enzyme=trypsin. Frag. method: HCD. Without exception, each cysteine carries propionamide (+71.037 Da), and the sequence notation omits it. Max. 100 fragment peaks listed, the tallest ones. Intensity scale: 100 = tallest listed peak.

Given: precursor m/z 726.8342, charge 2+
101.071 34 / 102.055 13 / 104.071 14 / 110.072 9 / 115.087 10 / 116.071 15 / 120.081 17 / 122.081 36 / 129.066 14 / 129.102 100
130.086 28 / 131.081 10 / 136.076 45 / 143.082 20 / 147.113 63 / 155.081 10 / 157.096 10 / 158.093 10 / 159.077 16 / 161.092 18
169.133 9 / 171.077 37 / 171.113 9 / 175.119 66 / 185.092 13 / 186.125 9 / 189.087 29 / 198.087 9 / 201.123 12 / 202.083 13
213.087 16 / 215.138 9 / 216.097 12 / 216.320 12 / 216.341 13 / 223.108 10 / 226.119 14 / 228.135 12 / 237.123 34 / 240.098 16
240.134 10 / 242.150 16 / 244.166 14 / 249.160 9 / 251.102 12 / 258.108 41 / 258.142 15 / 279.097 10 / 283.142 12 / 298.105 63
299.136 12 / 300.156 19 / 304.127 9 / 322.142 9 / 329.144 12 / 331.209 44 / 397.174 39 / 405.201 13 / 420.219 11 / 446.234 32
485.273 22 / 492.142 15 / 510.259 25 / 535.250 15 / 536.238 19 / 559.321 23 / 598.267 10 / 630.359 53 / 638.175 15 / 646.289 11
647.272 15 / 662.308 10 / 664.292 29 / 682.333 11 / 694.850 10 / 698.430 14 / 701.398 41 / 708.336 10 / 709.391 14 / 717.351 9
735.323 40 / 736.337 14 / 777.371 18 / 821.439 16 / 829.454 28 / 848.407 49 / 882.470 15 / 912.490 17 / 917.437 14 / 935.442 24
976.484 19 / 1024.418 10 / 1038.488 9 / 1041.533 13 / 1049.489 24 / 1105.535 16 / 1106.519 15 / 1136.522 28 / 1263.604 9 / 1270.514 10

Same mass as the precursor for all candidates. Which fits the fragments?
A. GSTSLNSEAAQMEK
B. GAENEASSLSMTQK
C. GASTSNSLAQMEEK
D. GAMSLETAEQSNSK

Choose C, GASTSNSLAQMEEK. Matching the b and y ions to the spectrum gives 2 for A, 3 for B, 12 for C and 3 for D.

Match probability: 0.99
Ion assignments: 101.071 is a2+; 102.055 is Imm-E; 129.066 is b2+; 129.102 is y1-H2O+; 130.086 is y1-NH3+; 147.113 is y1+; 198.087 is b3-H2O+; 216.097 is b3+; 258.142 is y2-H2O+; 299.136 is b4-H2O+; 405.201 is y3+; 536.238 is y4+; 646.289 is y5-H2O+; 647.272 is y5-NH3+; 664.292 is y5+; 735.323 is y6+; 848.407 is y7+; 917.437 is b10+; 935.442 is y8+; 1049.489 is y9+; 1136.522 is y10+